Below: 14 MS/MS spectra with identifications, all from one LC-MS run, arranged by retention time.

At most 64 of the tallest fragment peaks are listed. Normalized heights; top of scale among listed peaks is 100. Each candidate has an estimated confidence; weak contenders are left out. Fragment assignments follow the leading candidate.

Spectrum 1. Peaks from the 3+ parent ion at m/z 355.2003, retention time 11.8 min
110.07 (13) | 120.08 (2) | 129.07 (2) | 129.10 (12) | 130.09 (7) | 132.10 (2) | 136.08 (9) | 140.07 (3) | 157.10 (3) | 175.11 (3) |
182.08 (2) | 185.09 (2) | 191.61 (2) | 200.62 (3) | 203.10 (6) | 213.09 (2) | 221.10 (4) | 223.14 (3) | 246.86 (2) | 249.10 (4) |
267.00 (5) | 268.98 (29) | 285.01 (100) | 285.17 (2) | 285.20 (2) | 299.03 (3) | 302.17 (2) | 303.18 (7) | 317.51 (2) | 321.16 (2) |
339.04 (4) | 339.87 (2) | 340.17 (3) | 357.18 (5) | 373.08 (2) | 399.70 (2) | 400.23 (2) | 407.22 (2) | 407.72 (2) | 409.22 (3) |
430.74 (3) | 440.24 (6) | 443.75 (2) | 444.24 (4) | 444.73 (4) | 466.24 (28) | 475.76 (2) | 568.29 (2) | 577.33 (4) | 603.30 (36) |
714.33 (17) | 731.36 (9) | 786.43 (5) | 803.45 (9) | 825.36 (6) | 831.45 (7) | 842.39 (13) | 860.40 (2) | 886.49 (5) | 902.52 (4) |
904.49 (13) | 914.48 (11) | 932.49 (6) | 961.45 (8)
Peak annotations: {"132.10": "y1+", "191.61": "b3-H2O++", "200.62": "b3++", "285.20": "b2+", "400.23": "b3+", "407.22": "b7-H2O++", "577.33": "y5+", "803.45": "a7+", "831.45": "b7+", "904.49": "a8+", "914.48": "b8-H2O+", "932.49": "b8+"}
Likeliest peptide: RKDSSRTTL
Estimated probability: 90%
Runners-up: none in contention
Chemical formula: C42H78N16O16; Calculated mass: 1062.5782 Da; Explained intensity: 13%; Stretches of unproven order: R1-K2, S5-T7
Probably co-isolated: TTEQHGARY/3 at m/z 354.84, with y1+ 182.08, b2+ 203.10, y3+ 409.22, y4+ 466.24, y5+ 603.30, y6+ 731.36, y7+ 860.40, y8+ 961.45

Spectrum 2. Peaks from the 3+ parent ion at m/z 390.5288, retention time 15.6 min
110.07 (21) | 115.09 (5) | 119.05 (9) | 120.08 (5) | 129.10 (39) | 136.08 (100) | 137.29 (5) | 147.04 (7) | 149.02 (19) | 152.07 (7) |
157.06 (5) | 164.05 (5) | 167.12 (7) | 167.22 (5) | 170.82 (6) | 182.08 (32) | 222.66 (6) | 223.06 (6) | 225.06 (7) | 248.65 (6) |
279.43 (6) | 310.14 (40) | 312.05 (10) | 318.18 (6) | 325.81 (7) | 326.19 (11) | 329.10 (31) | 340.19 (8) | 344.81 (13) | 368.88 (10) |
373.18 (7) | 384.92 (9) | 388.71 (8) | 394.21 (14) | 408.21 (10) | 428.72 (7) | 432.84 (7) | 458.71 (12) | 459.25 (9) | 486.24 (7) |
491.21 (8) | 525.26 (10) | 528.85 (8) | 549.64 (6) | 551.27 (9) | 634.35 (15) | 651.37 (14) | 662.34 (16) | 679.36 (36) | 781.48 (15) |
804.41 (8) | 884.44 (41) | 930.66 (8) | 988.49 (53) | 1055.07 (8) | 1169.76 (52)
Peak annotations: {"110.07": "imm H", "120.08": "b2-H2O++", "136.08": "imm Y", "182.08": "y1+", "310.14": "internal PPD", "340.19": "b5++", "388.71": "b6++", "428.72": "b7-NH3++", "486.24": "b8-NH3++", "491.21": "y4+", "551.27": "internal QREH", "651.37": "a5+", "662.34": "b5-NH3+", "679.36": "b5+", "988.49": "b8+"}
Likeliest peptide: KQREHPPDY
Estimated probability: 90%
Runners-up: none in contention
Chemical formula: C51H76N16O16; Calculated mass: 1168.5625 Da; Explained intensity: 43%; Stretches of unproven order: K1-H5, P7-D8

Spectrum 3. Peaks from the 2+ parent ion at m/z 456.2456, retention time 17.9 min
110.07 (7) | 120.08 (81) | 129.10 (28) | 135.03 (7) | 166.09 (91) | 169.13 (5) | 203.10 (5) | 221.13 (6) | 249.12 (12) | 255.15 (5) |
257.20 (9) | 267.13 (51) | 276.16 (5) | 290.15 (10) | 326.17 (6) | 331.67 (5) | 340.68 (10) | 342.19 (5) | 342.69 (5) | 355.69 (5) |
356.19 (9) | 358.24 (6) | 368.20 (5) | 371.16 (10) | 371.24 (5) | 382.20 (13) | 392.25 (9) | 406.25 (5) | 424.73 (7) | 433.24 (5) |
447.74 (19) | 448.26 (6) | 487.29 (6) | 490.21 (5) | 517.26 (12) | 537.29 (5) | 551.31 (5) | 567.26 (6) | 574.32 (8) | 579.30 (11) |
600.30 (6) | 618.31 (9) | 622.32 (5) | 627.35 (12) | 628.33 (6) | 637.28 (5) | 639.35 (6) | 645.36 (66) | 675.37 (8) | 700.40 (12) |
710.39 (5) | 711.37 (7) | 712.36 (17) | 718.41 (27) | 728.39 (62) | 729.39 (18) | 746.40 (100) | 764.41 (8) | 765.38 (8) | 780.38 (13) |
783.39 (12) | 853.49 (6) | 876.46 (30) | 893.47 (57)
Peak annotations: {"120.08": "imm F", "166.09": "y1+", "249.12": "y2-H2O+", "257.20": "b2+", "267.13": "y2+", "358.24": "b3+", "487.29": "b4+", "574.32": "b5+", "627.35": "b6-H2O+", "628.33": "b6-NH3+", "637.28": "y6-H2O+", "645.36": "b6+", "718.41": "a7+", "728.39": "b7-H2O+", "746.40": "b7+", "765.38": "y7-H2O+", "783.39": "y7+"}
Likeliest peptide: KKTESATF
Estimated probability: 99%
Runners-up: none in contention
Chemical formula: C40H66N10O14; Calculated mass: 910.4760 Da; Explained intensity: 55%; Stretches of unproven order: none

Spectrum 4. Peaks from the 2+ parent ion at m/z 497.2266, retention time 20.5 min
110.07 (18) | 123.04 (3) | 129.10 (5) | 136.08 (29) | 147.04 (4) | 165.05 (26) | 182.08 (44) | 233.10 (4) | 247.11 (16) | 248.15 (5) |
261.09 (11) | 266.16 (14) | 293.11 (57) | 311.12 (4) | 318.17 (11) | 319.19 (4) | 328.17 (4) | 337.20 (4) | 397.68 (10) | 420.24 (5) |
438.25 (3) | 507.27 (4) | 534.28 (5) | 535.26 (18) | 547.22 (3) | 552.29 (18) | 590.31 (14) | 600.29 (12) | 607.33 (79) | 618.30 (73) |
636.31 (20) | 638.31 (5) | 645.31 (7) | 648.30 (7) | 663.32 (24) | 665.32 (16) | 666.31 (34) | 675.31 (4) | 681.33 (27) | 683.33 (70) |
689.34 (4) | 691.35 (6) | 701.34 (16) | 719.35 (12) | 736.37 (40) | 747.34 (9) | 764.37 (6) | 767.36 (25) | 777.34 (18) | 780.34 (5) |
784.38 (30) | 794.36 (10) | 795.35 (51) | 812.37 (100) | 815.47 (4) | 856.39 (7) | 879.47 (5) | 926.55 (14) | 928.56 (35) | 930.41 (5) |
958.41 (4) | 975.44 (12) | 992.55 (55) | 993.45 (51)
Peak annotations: {"110.07": "imm H", "136.08": "imm Y", "182.08": "y1+", "233.10": "internal ME-CO", "248.15": "b2-H2O+", "261.09": "internal ME", "266.16": "b2+", "293.11": "y2-H2O+", "311.12": "y2+", "319.19": "b3-H2O+", "337.20": "b3+", "397.68": "b7-H2O++", "420.24": "b4-H2O+", "438.25": "b4+", "534.28": "b5-H2O+", "535.26": "b5-NH3+", "552.29": "b5+", "665.32": "b6-H2O+", "666.31": "b6-NH3+", "683.33": "b6+", "784.38": "a7+", "794.36": "b7-H2O+", "795.35": "b7-NH3+", "812.37": "b7+", "856.39": "y7+", "993.45": "parent+"}
Likeliest peptide: HKATNMEY
Estimated probability: 99%
Runners-up: none in contention
Chemical formula: C42H64N12O14S; Calculated mass: 992.4386 Da; Explained intensity: 50%; Stretches of unproven order: none

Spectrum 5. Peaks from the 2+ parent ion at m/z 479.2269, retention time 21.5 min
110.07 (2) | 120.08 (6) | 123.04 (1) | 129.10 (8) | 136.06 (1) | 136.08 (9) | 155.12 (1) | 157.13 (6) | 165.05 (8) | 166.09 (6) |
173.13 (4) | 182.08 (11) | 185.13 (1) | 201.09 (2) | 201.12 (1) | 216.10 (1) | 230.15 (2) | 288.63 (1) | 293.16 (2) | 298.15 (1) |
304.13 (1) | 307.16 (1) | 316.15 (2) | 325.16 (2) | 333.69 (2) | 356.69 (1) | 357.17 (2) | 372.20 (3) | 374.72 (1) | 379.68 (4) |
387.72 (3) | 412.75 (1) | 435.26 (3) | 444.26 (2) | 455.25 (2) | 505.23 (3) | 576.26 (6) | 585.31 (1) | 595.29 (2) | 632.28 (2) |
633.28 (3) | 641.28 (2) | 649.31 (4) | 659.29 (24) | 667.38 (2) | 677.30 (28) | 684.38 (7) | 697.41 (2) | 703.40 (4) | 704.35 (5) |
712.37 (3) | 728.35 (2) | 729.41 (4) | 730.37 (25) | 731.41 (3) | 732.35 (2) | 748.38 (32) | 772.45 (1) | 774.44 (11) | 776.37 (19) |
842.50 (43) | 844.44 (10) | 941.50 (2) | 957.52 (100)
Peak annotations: {"136.08": "imm Y", "182.08": "y1+", "216.10": "b2+", "288.63": "b5++", "372.20": "b3+", "379.68": "b7-H2O++", "576.26": "b5+", "649.31": "a6+", "659.29": "b6-H2O+", "677.30": "b6+", "712.37": "b7-CH4SO+", "748.38": "a7+", "776.37": "b7+"}
Likeliest peptide: SQRGM[+15.9949]TVY
Estimated probability: 98%
Runners-up: none in contention
Chemical formula: C39H64N12O14S; Calculated mass: 956.4386 Da; Explained intensity: 32%; Stretches of unproven order: S1-Q2, G4-M5

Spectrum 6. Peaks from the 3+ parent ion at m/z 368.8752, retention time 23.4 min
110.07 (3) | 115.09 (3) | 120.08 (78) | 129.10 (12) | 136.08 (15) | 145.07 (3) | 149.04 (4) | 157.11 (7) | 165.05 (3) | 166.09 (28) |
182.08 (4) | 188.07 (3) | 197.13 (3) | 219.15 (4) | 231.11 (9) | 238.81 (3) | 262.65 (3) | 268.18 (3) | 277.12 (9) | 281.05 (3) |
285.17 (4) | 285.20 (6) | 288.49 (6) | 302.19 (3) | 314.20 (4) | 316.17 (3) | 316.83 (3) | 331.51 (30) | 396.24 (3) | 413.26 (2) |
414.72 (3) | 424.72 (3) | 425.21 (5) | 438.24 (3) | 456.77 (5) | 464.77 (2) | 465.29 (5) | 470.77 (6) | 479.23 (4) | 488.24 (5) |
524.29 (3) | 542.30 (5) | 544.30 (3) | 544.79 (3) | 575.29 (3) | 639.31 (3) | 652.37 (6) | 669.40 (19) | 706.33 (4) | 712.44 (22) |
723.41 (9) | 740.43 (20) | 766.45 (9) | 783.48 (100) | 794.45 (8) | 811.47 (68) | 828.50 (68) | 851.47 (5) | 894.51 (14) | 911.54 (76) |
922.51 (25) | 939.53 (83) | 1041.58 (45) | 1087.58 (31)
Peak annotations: {"120.08": "imm F", "166.09": "y1+", "268.18": "b2-NH3+", "277.12": "y2-NH3+", "285.20": "b2+", "575.29": "y5-NH3+", "652.37": "b5-NH3+", "669.40": "b5+", "706.33": "y6-NH3+", "712.44": "a6+", "723.41": "b6-NH3+", "740.43": "b6+", "783.48": "a7+", "794.45": "b7-NH3+", "811.47": "b7+", "911.54": "a8+", "922.51": "b8-NH3+", "939.53": "b8+"}
Likeliest peptide: RKPMRAAQF
Estimated probability: 99%
Runners-up: none in contention
Chemical formula: C48H81N17O11S; Calculated mass: 1103.6022 Da; Explained intensity: 61%; Stretches of unproven order: R1-K2, P3-R5

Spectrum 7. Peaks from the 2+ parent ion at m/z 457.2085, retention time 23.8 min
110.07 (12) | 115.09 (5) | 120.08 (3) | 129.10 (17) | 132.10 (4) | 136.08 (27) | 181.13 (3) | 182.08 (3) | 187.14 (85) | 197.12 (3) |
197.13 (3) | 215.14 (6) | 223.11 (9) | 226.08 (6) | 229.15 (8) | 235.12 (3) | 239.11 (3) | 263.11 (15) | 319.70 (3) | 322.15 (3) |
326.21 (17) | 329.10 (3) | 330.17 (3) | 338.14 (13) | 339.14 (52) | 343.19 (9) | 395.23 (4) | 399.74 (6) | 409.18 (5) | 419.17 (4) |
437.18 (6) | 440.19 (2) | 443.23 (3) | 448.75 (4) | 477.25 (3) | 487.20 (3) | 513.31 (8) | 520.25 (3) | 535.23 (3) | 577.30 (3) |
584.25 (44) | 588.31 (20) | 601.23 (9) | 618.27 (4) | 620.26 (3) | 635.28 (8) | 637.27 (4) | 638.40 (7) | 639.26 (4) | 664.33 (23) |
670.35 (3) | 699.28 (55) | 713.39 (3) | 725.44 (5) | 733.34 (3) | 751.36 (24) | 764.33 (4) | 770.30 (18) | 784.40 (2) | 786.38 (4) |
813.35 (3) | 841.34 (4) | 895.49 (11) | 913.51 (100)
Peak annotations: {"110.07": "imm H", "187.14": "a2+", "197.13": "b2-H2O+", "215.14": "b2+", "263.11": "y2+", "322.15": "internal PSH", "330.17": "b3+", "437.18": "internal DPSH", "487.20": "y4+", "520.25": "y5-CH4SO+", "584.25": "y5+", "635.28": "y6-CH4SO+", "699.28": "y6+"}
Likeliest peptide: TIDPSHPM[+15.9949]
Estimated probability: 95%
Runners-up: none in contention
Chemical formula: C38H60N10O14S; Calculated mass: 912.4011 Da; Explained intensity: 33%; Stretches of unproven order: T1-I2, S5-H6, P7-M8

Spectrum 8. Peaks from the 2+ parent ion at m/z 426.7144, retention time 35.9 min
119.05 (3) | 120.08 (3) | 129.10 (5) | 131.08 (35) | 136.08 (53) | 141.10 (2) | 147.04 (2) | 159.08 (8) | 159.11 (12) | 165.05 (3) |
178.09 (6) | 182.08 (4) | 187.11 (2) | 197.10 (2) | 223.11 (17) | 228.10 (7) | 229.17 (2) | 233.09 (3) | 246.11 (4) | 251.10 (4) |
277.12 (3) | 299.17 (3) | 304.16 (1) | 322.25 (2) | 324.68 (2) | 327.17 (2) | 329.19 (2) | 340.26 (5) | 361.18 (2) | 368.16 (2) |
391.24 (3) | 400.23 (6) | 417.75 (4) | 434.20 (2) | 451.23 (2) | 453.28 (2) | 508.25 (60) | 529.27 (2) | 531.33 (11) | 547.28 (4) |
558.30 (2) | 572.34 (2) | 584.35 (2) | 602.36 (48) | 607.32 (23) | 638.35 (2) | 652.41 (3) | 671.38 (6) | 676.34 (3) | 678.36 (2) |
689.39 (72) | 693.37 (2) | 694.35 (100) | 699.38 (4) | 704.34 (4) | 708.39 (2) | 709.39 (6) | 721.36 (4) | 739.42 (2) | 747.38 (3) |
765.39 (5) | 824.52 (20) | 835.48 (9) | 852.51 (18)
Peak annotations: {"120.08": "imm F", "131.08": "a2+", "159.08": "b2+", "159.11": "internal SV-CO", "187.11": "internal SV", "228.10": "b3-H2O+", "246.11": "b3+", "277.12": "y2-H2O+", "304.16": "y5++", "327.17": "b4-H2O+", "400.23": "internal SVGR", "434.20": "y3-NH3+", "451.23": "y3+", "508.25": "y4+", "558.30": "b6+", "607.32": "y5+", "676.34": "y6-H2O+", "694.35": "y6+", "747.38": "y7-H2O+", "765.39": "y7+"}
Likeliest peptide: SASVGREF
Estimated probability: 99%
Runners-up: none in contention
Chemical formula: C36H57N11O13; Calculated mass: 851.4137 Da; Explained intensity: 44%; Stretches of unproven order: E7-F8
Probably co-isolated: YSATRAAL/2 at m/z 426.73, with b2+ 251.10, y5+ 531.33, y6+ 602.36, y7+ 689.39, b7+ 721.36

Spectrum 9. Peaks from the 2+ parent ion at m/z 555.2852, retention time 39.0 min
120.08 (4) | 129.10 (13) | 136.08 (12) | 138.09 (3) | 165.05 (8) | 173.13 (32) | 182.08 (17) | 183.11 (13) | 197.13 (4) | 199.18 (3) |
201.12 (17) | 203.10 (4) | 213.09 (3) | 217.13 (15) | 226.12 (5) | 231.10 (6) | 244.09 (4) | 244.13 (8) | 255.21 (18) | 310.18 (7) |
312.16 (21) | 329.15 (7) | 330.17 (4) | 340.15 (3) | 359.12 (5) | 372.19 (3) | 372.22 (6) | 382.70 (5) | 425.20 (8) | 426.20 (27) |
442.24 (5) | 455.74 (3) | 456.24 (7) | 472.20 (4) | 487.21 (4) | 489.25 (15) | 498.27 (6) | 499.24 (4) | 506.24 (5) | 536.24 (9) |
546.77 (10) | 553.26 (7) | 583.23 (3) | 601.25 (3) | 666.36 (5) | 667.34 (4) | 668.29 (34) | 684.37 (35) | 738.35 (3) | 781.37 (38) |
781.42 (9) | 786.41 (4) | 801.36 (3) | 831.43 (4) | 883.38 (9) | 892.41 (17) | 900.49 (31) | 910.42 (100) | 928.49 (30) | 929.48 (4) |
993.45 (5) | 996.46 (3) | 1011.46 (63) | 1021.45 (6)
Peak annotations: {"120.08": "imm F", "136.08": "imm Y", "182.08": "y1+", "329.15": "y2+", "372.22": "b3+", "382.70": "b7-NH3++", "426.20": "y3+", "455.74": "b8-H2O++", "456.24": "b8-NH3++", "546.77": "parent-NH3++", "666.36": "b6-H2O+", "667.34": "b6-NH3+", "684.37": "b6+", "738.35": "y6+", "781.42": "b7+", "900.49": "a8+", "928.49": "b8+"}
Likeliest peptide: KKDPSQPFY
Estimated probability: 98%
Runners-up: none in contention
Chemical formula: C52H76N12O15; Calculated mass: 1108.5553 Da; Explained intensity: 28%; Stretches of unproven order: K1-D3, P4-Q6
Probably co-isolated: VTEIDQDKY/2 at m/z 555.77, with b2+ 201.12, y2+ 310.18, b3+ 330.17, y3+ 425.20, y4+ 553.26, y5+ 668.29, y6+ 781.37, b7+ 801.36, y7+ 910.42, y8+ 1011.46

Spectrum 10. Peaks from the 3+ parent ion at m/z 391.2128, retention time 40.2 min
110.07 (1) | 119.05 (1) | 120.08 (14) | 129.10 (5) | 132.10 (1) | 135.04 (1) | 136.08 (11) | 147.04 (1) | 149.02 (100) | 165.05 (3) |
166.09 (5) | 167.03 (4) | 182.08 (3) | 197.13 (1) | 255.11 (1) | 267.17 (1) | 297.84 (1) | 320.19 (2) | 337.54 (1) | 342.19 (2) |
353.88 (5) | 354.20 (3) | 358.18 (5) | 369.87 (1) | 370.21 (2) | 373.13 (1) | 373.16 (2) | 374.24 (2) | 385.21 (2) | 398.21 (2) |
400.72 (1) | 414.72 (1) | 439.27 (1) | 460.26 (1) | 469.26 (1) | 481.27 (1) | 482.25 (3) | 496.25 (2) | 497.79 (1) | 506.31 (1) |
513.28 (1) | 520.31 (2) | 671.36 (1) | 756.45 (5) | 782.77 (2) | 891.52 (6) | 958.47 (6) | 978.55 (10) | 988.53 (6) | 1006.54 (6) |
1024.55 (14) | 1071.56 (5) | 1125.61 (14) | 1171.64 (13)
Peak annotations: {"120.08": "imm F", "136.08": "imm Y", "166.09": "y1+", "255.11": "b2-NH3+", "385.21": "parent-H2O+++", "460.26": "b7++", "756.45": "b6+", "978.55": "a8+", "988.53": "b8-H2O+", "1006.54": "b8+"}
Likeliest peptide: DRISRKYSF
Estimated probability: 90%
Runners-up: none in contention
Chemical formula: C52H82N16O15; Calculated mass: 1170.6146 Da; Explained intensity: 21%; Stretches of unproven order: D1-K6

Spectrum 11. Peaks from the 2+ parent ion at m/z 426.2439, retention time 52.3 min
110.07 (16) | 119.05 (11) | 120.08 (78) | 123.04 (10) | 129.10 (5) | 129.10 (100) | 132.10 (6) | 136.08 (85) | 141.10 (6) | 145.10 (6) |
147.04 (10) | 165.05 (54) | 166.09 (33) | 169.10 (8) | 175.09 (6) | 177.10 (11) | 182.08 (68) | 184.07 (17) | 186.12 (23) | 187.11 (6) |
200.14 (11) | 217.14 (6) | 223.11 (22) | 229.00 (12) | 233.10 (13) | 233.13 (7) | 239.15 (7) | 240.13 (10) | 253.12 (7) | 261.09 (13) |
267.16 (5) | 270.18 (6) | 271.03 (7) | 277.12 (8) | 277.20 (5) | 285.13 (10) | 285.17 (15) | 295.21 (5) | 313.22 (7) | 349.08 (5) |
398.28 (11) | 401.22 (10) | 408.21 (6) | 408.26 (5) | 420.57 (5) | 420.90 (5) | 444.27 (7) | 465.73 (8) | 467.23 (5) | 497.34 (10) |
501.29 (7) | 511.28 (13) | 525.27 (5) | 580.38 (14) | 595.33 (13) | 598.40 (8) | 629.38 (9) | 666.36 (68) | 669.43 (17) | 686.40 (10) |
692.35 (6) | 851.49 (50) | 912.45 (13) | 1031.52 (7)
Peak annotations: {"120.08": "imm F", "166.09": "y1+", "169.10": "b2-NH3+", "186.12": "b2+", "223.11": "y2+", "239.15": "b3-H2O+", "240.13": "b3-NH3+", "313.22": "internal AKL", "444.27": "internal AKLM", "467.23": "y4+", "595.33": "y5+", "629.38": "b6+", "666.36": "y6+", "686.40": "b7+"}
Likeliest peptide: GKAKLMGF
Estimated probability: 99%
Runners-up: none in contention
Chemical formula: C39H66N10O9S; Calculated mass: 850.4735 Da; Explained intensity: 29%; Stretches of unproven order: G1-K2, L5-M6
Probably co-isolated: KGIVVTAY/2 at m/z 425.76, with y1+ 182.08, y2+ 253.12, b4+ 398.28, b5+ 497.34, b6+ 598.40, b7+ 669.43

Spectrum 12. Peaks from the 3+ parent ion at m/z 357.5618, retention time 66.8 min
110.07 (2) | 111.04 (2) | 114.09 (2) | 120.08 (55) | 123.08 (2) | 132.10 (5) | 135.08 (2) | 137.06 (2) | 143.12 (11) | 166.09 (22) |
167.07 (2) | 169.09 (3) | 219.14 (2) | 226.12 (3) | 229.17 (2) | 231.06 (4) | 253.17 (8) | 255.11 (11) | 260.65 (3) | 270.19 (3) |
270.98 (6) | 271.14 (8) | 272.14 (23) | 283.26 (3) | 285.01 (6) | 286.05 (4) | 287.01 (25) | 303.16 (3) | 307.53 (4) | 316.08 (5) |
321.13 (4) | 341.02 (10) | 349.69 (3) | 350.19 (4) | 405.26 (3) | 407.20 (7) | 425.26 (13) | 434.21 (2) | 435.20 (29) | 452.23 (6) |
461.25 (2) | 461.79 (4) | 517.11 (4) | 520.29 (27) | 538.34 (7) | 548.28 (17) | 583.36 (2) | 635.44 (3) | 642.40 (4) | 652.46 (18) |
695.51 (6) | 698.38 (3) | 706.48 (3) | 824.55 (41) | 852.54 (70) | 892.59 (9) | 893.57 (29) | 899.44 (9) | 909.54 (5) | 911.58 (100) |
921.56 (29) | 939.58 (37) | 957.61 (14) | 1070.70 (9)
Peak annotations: {"114.09": "y1-H2O+", "132.10": "y1+", "219.14": "y2+", "253.17": "b2-NH3+", "270.19": "b2+", "635.44": "b5-NH3+", "652.46": "b5+", "706.48": "b6-NH3+", "824.55": "a7+", "852.54": "b7+", "911.58": "a8+", "921.56": "b8-H2O+", "939.58": "b8+"}
Likeliest peptide: LRLLRAESL
Estimated probability: 95%
Runners-up: none in contention
Chemical formula: C47H87N15O13; Calculated mass: 1069.6608 Da; Explained intensity: 42%; Stretches of unproven order: L1-R2, L3-R5, A6-E7

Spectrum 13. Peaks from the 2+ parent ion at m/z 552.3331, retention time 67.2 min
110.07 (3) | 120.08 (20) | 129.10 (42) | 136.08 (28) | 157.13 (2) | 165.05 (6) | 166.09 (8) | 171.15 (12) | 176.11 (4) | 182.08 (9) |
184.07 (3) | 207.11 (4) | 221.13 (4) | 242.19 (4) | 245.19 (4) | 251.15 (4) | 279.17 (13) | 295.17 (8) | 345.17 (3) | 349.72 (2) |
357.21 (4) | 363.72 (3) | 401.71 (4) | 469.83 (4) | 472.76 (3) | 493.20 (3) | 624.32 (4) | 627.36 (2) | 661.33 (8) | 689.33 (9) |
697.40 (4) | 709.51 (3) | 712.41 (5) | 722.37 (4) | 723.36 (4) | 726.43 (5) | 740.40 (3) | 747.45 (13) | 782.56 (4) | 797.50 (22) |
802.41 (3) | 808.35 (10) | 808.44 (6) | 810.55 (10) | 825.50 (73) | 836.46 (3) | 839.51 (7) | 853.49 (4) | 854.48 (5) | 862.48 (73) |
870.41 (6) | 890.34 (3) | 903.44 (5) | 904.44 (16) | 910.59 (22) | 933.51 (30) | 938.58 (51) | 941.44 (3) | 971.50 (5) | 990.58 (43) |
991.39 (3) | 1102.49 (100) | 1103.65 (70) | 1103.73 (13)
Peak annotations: {"120.08": "imm F", "166.09": "y1+", "242.19": "b2+", "279.17": "y2+", "357.21": "b3+", "363.72": "b6++", "627.36": "b5+", "726.43": "b6+", "747.45": "y6+", "797.50": "a7+", "825.50": "b7+", "862.48": "y7+", "910.59": "a8+", "938.58": "b8+", "990.58": "y8+", "1103.65": "parent+"}
Likeliest peptide: IKDNRVVLF
Estimated probability: 99%
Runners-up: none in contention
Chemical formula: C51H86N14O13; Calculated mass: 1102.6499 Da; Explained intensity: 50%; Stretches of unproven order: N4-R5

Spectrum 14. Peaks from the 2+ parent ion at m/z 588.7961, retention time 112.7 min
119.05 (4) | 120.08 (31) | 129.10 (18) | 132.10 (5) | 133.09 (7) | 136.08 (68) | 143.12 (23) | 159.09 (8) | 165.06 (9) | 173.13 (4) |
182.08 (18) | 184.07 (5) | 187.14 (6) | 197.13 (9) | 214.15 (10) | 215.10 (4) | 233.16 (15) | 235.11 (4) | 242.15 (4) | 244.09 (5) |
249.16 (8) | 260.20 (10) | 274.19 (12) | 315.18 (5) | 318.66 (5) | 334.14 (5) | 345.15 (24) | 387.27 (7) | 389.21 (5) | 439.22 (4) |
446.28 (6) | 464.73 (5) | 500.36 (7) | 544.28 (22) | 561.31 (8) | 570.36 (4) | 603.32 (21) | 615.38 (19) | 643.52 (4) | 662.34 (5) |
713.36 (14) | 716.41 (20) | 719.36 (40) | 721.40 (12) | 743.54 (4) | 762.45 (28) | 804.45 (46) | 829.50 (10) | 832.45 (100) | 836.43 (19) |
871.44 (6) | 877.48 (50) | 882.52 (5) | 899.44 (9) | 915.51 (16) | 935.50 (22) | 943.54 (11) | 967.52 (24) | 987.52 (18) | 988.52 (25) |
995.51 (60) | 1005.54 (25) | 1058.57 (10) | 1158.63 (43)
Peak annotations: {"120.08": "imm F", "136.08": "imm Y", "159.09": "imm W", "182.08": "y1+", "345.15": "y2+", "662.34": "b5+", "719.36": "b6+", "804.45": "a7+", "832.45": "b7+", "967.52": "a8+", "995.51": "b8+"}
Likeliest peptide: RATWFGLYY
Estimated probability: 98%
Runners-up: none in contention
Chemical formula: C59H77N13O13; Calculated mass: 1175.5764 Da; Explained intensity: 40%; Stretches of unproven order: R1-F5
Probably co-isolated: QLVDFQWKL/2 at m/z 588.83, with y1+ 132.10, b2+ 242.15, y2+ 260.20, y3+ 446.28, y5+ 721.40, y6+ 836.43, y7+ 935.50

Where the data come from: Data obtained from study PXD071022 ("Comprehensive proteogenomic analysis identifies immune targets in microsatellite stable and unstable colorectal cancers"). The sample under study is from Homo sapiens. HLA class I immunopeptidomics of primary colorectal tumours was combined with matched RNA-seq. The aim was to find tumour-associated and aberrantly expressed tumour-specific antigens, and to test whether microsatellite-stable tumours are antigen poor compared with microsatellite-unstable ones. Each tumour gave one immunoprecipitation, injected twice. The sample: material: primary tumor tissue (colon); clinical group: colorectal adenocarcinoma; extract: HLA class I peptides (W6/32 immunoprecipitation). The spectra come from peptides that were not subjected to protease digestion. Recorded on Orbitrap Ascend.